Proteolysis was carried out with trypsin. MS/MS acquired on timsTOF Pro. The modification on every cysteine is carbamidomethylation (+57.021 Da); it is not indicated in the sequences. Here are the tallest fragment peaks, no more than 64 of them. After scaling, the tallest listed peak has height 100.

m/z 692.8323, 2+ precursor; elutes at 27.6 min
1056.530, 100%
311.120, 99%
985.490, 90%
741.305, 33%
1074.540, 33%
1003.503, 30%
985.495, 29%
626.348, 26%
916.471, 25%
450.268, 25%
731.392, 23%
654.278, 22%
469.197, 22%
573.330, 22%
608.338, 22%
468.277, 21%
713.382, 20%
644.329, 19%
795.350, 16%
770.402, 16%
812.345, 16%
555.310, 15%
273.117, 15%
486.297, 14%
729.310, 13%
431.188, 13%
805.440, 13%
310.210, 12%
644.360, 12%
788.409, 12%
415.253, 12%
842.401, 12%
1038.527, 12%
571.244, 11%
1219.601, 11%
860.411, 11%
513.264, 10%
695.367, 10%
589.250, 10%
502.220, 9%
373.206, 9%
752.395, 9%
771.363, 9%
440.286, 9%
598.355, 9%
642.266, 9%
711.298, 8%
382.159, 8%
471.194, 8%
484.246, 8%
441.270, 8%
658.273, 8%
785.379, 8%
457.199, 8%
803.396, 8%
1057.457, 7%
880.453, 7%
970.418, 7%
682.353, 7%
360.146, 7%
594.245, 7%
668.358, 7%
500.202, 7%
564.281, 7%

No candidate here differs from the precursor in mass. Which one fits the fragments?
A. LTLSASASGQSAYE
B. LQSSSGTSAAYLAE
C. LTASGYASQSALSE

Choice A (LTLSASASGQSAYE).

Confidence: high
Fragment assignments: 273.12 internal SGQ | 310.21 b(3)-H2O | 311.12 y(2) | 373.21 internal TLSA | 382.16 y(3) | 415.25 b(4) | 468.28 b(5)-H2O | 469.20 y(4) | 486.30 b(5) | 555.31 b(6)-H2O | 573.33 b(6) | 626.35 b(7)-H2O | 644.36 b(7) | 654.28 y(6) | 713.38 b(8)-H2O | 731.39 b(8) | 741.31 y(7) | 770.40 b(9)-H2O | 788.41 b(9) | 812.35 y(8) | 916.47 b(10) | 970.42 y(10) | 985.50 b(11)-H2O | 1003.50 b(11) | 1056.53 b(12)-H2O | 1057.46 y(11) | 1074.54 b(12) | 1219.60 b(13)-H2O